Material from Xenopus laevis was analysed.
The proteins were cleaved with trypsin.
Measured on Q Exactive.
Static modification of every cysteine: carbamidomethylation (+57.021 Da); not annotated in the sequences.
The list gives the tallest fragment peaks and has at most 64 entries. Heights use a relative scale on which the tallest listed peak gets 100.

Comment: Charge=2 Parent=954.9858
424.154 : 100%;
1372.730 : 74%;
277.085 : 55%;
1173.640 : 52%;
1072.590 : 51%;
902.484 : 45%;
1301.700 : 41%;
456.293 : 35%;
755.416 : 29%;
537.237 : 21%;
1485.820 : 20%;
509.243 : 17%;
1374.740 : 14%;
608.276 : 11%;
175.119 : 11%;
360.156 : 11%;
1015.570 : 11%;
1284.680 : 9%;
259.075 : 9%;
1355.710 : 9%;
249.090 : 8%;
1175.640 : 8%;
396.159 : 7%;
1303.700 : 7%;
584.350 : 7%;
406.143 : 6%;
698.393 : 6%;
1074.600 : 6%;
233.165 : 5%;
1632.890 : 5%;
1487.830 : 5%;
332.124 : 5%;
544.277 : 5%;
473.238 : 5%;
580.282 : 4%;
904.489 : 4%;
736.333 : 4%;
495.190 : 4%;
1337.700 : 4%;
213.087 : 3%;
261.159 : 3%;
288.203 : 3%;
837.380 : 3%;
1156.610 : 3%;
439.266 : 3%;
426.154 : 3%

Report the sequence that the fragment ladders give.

Given a precursor m/z of 954.9858 and a charge of 2+, the neutral mass equals 1907.957 Da.

Starting from water plus a proton (19.018), the y series reads from the C-terminus:
y1 175.119: +156.101 = R
y2 288.203: +113.084 = L/I
y4 456.293: +168.090 = maybe A + P; order not shown
y5 584.350: +128.057 = Q
y6 698.393: +114.043 = N
y7 755.416: +57.023 = G
y8 902.484: +147.068 = F
y9 1015.570: +113.086 = L/I
y10 1072.590: +57.020 = G
y11 1173.640: +101.050 = T
y12 1301.700: +128.060 = Q
y13 1372.730: +71.030 = A
y14 1485.820: +113.090 = L/I
y15 1632.890: +147.070 = F
Remainder from the last y ion to MH+: 276.07 = maybe E + M(+15.99); order not shown

b fragments, read from the N-terminus, starting with one proton (1.007):
b2 277.085: +276.078 = maybe E + M(+15.99); order not shown
b3 424.154: +147.069 = F
b4 537.237: +113.083 = L/I
b5 608.276: +71.039 = A
b6 736.333: +128.057 = Q
b7 837.380: +101.047 = T

Reading, N- to C-terminus: (276.078 Da)FLAQTGLFGNQ(168.090 Da)LR (unresolved stretches are given as masses). L stands for leucine or isoleucine, which have the same mass.

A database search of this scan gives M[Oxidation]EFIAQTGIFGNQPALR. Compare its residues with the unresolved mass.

M[Oxidation]E accounts for the 276.078 gap (calc. 276.078).
PA accounts for the 168.090 gap (calc. 168.090).
Peptide mass: 1907.956 Da (calculated).

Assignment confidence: very strong, 99%
Explained peaks:
ion	m/z
y1 +R	175.119
y2 +L	288.203
y4 +PA	456.293
y5 +Q	584.350
y6 +N	698.393
y7 +G	755.416
y8 +F	902.484
y9 +I	1015.570
y10 +G	1072.590
y11 +T	1173.640
y12 +Q	1301.700
y13 +A	1372.730
y14 +I	1485.820
y15 +F	1632.890
b2 +M[Oxidation]E	277.085
b3 +F	424.154
b4 +I	537.237
b5 +A	608.276
b6 +Q	736.333
b7 +T	837.380
y4-NH3	439.266
y11-NH3	1156.610
y12-NH3	1284.680
y13-NH3	1355.710
b2-CH4SO	213.087
b2-H2O	259.075
b3-CH4SO	360.156
b3-H2O	406.143
b4-CH4SO	473.238
b5-CH4SO	544.277
a2	249.090
a3	396.159
a4	509.243
a5	580.282
int FI-CO	233.165
int FI	261.159